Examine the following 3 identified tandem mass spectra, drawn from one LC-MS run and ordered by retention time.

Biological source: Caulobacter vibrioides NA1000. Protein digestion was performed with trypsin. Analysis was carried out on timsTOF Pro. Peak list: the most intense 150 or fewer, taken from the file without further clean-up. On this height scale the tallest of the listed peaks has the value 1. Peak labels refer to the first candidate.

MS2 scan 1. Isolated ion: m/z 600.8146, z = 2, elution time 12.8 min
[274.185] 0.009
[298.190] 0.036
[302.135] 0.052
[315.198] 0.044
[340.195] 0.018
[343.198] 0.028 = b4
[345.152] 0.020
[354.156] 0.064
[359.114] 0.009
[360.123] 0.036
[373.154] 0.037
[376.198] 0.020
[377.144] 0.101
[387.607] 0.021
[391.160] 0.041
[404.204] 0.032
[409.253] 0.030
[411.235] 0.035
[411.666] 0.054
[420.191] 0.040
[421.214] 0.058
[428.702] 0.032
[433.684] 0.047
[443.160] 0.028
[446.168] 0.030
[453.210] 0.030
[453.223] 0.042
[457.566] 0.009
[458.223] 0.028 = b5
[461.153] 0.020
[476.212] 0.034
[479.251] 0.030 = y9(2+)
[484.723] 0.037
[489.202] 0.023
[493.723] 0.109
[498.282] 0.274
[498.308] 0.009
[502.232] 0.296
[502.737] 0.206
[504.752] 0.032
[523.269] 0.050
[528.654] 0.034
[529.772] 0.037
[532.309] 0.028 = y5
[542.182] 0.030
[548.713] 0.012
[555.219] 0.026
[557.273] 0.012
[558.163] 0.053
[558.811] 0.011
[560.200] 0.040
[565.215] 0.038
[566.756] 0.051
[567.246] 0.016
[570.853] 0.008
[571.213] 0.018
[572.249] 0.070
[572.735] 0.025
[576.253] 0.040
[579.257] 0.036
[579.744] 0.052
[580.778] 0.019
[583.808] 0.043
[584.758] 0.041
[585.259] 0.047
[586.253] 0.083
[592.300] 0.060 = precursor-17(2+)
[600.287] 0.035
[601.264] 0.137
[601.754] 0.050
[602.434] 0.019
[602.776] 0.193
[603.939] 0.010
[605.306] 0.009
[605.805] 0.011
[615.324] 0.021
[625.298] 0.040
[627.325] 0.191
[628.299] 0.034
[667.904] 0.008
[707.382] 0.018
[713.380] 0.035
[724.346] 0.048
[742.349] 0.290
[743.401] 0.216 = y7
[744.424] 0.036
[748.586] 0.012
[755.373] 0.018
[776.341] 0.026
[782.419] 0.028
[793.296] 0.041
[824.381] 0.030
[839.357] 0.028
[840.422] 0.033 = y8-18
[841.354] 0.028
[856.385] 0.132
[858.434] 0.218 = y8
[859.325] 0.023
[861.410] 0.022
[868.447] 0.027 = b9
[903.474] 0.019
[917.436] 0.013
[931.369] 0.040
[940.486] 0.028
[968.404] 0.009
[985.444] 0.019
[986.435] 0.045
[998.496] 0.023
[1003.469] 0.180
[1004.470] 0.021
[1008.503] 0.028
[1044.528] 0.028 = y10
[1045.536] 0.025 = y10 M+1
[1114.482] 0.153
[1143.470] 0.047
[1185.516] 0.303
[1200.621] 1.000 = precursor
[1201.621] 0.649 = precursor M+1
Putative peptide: GVSVDPNKAEGK (confidence 90%)
Calculated monoisotopic mass: 1199.6146 Da | Mass error: +0.0 ppm | Explained intensity: 30% | Backbone bonds with an ion: 6 of 11 | Neutral mass: 1199.615 Da

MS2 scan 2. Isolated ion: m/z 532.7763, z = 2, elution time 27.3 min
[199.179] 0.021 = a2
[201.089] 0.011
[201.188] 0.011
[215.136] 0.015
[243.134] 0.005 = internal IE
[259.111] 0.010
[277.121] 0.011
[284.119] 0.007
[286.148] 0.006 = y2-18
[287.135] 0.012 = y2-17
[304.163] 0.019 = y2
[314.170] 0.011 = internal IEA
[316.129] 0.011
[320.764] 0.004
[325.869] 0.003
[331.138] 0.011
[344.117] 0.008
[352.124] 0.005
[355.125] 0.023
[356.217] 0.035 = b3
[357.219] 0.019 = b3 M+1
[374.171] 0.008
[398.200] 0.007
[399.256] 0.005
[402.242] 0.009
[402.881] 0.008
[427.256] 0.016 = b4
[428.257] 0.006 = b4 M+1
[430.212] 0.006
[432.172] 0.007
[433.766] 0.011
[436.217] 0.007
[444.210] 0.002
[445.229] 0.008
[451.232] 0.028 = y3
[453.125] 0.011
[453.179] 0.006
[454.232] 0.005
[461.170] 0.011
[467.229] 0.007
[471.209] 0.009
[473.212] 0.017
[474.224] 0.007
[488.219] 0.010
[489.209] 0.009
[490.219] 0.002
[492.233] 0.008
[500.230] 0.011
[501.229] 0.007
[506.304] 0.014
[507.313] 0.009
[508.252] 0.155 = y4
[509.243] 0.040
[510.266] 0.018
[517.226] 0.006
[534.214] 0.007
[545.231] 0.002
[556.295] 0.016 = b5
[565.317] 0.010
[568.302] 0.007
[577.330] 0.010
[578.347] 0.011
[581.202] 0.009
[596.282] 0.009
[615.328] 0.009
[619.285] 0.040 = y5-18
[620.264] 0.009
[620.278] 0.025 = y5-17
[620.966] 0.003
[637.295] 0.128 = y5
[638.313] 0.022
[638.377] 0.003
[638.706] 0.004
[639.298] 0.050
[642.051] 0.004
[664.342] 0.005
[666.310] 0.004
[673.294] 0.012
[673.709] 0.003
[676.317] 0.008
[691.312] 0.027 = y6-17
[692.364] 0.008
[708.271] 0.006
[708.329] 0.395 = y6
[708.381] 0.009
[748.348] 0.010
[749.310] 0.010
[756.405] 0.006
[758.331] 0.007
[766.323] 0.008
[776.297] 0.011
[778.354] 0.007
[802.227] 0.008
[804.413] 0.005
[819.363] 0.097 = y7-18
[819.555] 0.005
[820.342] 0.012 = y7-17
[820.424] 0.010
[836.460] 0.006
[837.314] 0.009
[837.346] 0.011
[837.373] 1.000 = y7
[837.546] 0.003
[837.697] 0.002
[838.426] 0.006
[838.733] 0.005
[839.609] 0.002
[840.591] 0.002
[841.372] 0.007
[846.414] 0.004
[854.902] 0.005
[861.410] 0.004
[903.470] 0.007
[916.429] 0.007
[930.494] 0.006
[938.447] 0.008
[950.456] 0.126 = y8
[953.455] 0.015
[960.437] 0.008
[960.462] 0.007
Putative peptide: LIEAEGFER as its M+1 isotope (confidence 90%) / RLSAADFER (confidence 5%)
Calculated monoisotopic mass: 1062.5346 Da | Explained intensity: 72% | Backbone bonds with an ion: 7 of 8 | Neutral mass: 1063.538 Da (M+1 peak)

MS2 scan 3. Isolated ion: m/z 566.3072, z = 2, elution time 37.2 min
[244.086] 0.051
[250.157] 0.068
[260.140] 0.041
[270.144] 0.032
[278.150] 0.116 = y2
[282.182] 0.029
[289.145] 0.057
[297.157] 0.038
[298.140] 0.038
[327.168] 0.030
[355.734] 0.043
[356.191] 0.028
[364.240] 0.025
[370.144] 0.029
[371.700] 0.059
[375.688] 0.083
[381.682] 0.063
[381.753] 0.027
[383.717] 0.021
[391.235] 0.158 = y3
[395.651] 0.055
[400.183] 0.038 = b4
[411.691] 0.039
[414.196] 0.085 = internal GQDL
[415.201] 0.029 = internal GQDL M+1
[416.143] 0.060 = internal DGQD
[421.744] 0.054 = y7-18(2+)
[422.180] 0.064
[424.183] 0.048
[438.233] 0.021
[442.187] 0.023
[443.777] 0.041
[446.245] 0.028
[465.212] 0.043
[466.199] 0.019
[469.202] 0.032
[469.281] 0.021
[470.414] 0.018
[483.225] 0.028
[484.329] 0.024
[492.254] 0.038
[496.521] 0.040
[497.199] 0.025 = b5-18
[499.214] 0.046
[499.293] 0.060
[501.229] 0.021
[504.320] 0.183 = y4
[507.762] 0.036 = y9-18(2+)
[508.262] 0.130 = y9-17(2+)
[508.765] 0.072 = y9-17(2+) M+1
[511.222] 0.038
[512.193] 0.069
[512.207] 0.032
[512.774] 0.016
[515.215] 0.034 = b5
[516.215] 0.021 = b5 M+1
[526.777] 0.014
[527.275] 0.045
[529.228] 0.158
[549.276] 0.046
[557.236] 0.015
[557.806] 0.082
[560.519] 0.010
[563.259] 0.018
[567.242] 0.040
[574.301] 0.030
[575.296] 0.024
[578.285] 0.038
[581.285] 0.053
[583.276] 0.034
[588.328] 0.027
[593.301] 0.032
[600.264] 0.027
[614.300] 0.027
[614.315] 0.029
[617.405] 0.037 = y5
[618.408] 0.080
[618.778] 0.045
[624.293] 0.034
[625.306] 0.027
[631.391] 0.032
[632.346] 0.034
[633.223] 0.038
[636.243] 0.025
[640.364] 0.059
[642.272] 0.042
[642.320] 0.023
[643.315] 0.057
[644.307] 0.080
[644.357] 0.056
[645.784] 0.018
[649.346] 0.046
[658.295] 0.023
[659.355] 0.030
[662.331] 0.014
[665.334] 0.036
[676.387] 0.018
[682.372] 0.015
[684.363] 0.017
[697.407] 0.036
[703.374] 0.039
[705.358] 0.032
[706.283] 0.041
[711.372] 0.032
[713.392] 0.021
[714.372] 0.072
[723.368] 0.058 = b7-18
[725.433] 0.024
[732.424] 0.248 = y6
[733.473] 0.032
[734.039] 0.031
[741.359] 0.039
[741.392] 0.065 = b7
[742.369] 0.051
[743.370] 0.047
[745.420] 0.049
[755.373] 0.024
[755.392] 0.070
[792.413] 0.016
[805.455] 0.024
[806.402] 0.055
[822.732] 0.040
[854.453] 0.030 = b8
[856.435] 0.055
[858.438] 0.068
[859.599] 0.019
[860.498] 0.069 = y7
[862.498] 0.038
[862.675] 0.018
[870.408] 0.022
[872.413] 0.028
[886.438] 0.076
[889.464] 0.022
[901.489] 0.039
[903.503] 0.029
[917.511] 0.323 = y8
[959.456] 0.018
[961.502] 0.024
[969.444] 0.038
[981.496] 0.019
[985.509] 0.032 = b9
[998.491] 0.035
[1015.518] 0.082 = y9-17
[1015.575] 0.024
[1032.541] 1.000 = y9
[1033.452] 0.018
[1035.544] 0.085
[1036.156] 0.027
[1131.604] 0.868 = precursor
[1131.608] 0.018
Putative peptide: VDGQDLLIMK (confidence 99%)
Calculated monoisotopic mass: 1130.6005 Da | Mass error: -0.6 ppm | Explained intensity: 45% | Backbone bonds with an ion: 9 of 9 | Neutral mass: 1130.600 Da